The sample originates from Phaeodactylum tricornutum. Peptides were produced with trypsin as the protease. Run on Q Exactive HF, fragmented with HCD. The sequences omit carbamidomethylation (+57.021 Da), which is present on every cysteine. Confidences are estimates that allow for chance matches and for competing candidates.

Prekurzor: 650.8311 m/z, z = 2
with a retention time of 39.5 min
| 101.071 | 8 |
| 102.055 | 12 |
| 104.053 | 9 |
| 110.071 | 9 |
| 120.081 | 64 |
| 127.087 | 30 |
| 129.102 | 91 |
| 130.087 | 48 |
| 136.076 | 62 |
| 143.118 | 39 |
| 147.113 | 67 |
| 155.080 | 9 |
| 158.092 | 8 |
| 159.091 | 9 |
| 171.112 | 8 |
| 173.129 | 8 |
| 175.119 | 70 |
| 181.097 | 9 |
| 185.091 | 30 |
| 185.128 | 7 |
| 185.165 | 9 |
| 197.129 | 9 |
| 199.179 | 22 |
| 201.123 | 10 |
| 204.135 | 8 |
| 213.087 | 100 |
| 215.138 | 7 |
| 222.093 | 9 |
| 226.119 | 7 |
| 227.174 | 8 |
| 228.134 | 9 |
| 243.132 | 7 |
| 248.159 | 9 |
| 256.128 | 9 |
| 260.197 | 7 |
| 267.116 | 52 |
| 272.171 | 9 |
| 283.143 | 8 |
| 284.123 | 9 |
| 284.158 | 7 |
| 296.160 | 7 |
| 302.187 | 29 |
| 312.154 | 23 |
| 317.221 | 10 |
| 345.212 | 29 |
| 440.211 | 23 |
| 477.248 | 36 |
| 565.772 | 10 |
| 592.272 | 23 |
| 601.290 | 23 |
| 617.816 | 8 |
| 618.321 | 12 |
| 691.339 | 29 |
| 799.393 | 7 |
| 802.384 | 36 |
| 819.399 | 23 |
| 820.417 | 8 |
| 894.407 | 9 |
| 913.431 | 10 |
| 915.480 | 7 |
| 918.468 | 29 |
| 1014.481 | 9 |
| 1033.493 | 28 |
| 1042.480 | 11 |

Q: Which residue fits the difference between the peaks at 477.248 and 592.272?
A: The residue mass of aspartate (D) is 115.027, which matches the gap of 115.024.

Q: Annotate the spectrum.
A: 147.113 y1 | 260.197 y2 | 317.221 y3 | 477.248 y4 | 592.272 y5 | 691.339 y6 | 819.399 y7 | 918.468 y8 | 1033.493 y9 | 565.772 y10++ | 171.112 b2 | 129.102 y1-H2O | 130.087 y1-NH3 | 802.384 y7-NH3 | 143.118 a2 | 312.154 int. VPD | 440.211 int. PDVQ | 101.071 immonium Q

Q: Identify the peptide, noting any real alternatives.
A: AVPDVQVDCGLK
Posterior probability: 99%

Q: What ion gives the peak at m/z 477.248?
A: That peak, m/z 477.248, is y4: the last 4 residues (CGLK), charge 1+.

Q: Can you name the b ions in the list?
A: b2.

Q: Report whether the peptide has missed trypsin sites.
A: Zero missed sites.